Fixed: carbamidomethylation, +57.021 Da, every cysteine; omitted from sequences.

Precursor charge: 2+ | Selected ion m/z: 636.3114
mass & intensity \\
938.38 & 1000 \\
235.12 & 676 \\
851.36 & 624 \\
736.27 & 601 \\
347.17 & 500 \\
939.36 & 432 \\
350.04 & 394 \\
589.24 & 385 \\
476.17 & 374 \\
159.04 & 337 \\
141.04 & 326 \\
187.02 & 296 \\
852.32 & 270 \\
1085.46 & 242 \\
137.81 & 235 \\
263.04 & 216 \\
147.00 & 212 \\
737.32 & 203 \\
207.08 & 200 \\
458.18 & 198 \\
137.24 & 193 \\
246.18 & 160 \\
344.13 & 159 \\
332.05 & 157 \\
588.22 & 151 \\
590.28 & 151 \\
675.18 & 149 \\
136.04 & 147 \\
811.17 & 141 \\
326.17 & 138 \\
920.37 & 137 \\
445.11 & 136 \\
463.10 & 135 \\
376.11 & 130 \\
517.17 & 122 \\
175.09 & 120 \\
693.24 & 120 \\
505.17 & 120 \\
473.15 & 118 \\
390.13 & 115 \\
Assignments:
| m/z | ion |
|---|---|
| 147.00 | y1 |
| 246.18 | y2 |
| 347.17 | y3 |
| 476.17 | y4 |
| 589.24 | y5 |
| 736.27 | y6 |
| 851.36 | y7 |
| 938.38 | y8 |
| 1085.46 | y9 |
| 187.02 | b2 |
| 458.18 | y4-H2O |
| 920.37 | y8-H2O |
| 159.04 | a2 |
| 590.28 | y5+i |
| 737.32 | y6+i |
| 852.32 | y7+i |
| 939.36 | y8+i |
Ranking: {"ADFSDFLETVK": "99%"}
Modified residues: none
Mass error: +0.1 ppm
Matched intensity: 58%
Bonds covered: 9 of 10
Order taken from the database: A1-D2

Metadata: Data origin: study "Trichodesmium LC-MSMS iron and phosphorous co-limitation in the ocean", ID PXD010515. The sample was sourced from Trichodesmium erythraeum IMS101. Sample details: strain: IMS101. Enzyme: trypsin. Source instrument: Orbitrap Fusion. Fragment tolerance: 0.5 m/z.